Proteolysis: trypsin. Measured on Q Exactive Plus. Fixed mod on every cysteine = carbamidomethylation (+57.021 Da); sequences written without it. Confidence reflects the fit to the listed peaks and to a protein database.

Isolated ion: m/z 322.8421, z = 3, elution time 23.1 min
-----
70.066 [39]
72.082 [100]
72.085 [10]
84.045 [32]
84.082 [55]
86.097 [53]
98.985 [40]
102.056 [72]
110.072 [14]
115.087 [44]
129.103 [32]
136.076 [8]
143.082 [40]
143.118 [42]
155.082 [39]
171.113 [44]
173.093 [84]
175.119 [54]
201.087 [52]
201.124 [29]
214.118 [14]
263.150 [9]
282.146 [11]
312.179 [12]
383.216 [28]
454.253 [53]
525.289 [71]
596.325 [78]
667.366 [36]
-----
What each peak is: 175.119 y1 +R | 312.179 y2 +H | 383.216 y3 +A | 454.253 y4 +A | 525.289 y5 +A | 263.150 y5^2 | 596.325 y6 +A | 667.366 y7 +A | 201.087 b2 +AE | 282.146 b3-18 | 173.093 a2 | 115.087 internal-AA-28 | 143.082 internal-AA | 143.118 internal-VA-28 | 171.113 internal-VA | 214.118 internal-AAA | 72.082 Imm-V | 84.045 Imm-E-18 | 102.056 Imm-E | 110.072 Imm-H
Putative IDs:
#1 AEVAAAAAHR [99%]
PTMs: none | Elemental formula: C40H67N15O13 | Theoretical neutral mass: 965.5043 Da | Error: +0.2 ppm | Intensity explained: 74% | Cleavages seen: 8 of 9 | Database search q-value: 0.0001 | Measured neutral mass: 965.504 Da | Residues the ladder does not order: A1-E2